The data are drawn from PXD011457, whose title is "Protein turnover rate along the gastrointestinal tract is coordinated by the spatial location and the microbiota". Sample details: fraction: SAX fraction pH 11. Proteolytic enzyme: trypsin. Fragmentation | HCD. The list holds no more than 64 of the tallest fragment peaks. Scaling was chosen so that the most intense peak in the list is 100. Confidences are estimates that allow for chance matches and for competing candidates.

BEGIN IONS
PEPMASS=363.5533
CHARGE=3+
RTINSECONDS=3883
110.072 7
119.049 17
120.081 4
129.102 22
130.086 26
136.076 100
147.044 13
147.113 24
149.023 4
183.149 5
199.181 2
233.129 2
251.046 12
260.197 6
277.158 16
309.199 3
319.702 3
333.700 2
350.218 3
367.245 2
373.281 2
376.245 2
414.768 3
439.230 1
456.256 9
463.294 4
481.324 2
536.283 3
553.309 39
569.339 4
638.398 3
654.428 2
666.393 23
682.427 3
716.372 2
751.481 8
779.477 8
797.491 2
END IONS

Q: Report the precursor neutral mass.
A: The value is 1087.638 Da, the product of (m/z − 1.00728) and 3.

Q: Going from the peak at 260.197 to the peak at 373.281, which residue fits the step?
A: The residue matching the gap of 113.084 is leucine or isoleucine (L/I), residue mass 113.084.

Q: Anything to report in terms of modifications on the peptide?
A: None to report.

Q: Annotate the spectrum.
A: {"129.102": "y(1)-H2O+", "130.086": "y(1)-NH3+", "136.076": "immonium Y", "147.113": "y(1)+", "233.129": "a(2)+", "260.197": "y(2)+", "309.199": "y(8)+++", "367.245": "int(PIR)", "373.281": "y(3)+", "414.768": "y(7)++", "456.256": "int(IRAD)", "463.294": "y(8)++", "553.309": "int(PIRAD)", "666.393": "int(PIRADL)", "716.372": "b(6)+"}

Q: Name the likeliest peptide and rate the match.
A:
  YPIRADLLK | secure